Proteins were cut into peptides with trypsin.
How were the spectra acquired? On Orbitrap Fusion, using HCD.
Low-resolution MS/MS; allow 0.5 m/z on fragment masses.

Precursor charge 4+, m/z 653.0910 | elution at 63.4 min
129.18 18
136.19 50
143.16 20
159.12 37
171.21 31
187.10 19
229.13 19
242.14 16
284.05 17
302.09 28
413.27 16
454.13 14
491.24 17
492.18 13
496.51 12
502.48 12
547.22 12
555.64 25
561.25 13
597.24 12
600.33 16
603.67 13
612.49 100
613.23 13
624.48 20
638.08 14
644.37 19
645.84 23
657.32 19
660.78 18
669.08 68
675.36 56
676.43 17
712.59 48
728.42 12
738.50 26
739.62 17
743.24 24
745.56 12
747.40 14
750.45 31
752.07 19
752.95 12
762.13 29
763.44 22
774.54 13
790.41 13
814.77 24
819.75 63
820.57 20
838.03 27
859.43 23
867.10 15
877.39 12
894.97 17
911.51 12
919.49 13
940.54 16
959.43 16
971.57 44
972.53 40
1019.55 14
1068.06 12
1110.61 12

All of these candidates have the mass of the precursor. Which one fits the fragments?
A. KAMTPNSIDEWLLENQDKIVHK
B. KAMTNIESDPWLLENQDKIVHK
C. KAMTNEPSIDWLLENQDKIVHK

C

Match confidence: very strong, 99%
Fragment assignments: y2+ (284.05); y4+ (496.51); y5+ (624.48); y9+ (1110.61); y10++ (612.49); y11++ (669.08); y12++ (762.13); y13++ (819.75); y15++ (919.49); b6+ (675.36); b8+ (859.43); b13++ (750.45); y1-H2O+ (129.18); b6-H2O+ (657.32); W immonium (159.12); b6+ isotope (676.43)